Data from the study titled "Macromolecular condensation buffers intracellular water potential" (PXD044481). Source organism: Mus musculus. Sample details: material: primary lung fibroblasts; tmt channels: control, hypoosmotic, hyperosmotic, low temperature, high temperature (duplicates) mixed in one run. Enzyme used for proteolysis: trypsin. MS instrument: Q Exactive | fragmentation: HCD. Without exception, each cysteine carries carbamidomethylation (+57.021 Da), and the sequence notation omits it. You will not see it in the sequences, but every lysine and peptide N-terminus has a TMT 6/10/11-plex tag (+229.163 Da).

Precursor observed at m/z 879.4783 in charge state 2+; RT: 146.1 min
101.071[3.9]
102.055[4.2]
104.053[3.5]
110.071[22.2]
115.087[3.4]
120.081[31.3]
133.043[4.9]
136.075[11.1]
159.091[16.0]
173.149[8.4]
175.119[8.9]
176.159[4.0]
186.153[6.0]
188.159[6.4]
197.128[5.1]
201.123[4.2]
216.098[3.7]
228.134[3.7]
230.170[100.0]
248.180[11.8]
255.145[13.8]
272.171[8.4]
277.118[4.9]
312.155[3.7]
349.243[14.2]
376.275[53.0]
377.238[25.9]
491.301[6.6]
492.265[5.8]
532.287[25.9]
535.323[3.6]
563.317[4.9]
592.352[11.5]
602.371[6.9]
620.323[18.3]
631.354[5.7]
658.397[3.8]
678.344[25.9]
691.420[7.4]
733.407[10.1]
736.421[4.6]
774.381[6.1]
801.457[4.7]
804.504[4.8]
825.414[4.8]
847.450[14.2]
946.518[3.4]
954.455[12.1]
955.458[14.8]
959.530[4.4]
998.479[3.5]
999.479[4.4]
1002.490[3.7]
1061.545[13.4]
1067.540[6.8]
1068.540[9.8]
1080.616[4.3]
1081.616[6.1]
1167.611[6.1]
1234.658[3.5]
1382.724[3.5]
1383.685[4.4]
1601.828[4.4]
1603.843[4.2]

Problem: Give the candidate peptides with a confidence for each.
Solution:
* FWDFELVTDK (0.99)

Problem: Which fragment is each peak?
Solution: 102.055 imm E, 120.081 imm F, 159.091 imm W, 230.170 whole tag, 349.243 a1, 376.275 y1, 377.238 b1, 491.301 y2, 535.323 a2, 563.317 b2, 592.352 y3, 678.344 b3, 691.420 y4, 804.504 y5, 825.414 b4, 954.455 b5, 1067.540 b6, 1080.616 y7

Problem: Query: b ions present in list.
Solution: b1, b2, b3, b4, b5 and b6.

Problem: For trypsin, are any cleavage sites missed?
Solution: Missed cleavages: none.

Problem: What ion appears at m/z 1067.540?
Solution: m/z: 1067.540 | Ion: b6 | Description: the first 6 residues (FWDFEL), charge 1+

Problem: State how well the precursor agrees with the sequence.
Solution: Computed m/z 879.4794, giving -1.2 ppm error.